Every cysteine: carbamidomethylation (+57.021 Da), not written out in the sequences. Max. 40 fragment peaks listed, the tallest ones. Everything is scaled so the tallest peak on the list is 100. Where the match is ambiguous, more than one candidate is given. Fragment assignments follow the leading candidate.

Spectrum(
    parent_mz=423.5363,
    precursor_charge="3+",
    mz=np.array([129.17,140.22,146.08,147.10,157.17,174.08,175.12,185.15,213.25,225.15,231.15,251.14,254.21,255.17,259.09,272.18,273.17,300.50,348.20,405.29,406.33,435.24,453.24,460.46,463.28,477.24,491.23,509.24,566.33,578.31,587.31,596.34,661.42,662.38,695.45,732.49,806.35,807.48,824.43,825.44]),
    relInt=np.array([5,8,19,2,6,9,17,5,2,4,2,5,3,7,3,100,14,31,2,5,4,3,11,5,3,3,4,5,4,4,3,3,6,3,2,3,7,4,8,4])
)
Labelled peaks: 175.12 (y(1)+ +R), 272.18 (y(2)+ +P), 587.31 (y(5)+ +SLD), 174.08 (b(1)+ +[Acetyl]-M), 157.17 (y(1)-H2O+), 254.21 (y(2)-H2O+), 255.17 (y(2)-NH3+), 146.08 (a(1)+)
Assignment: [Acetyl]-MEELHSLDPR (0.98)
Elemental formula: C53H85N15O19S
Monoisotopic mass: 1267.5867 Da
Explained intensity: 48%
Protein: Serine/threonine-protein kinase tousled-like 2 (TLK2, Q86UE8)
Protein positions: 2-11
Species: Homo sapiens

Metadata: Sample from Homo sapiens. Sample conditions: strain: HEK293T; material: cells; treatment: tandem affinity purification with SFB-TLK1 bait; extract: streptavidin and S-protein affinity purified complexes. Protease used: trypsin. Which instrument? Orbitrap Fusion Lumos. Fragment tolerance: 0.5 m/z.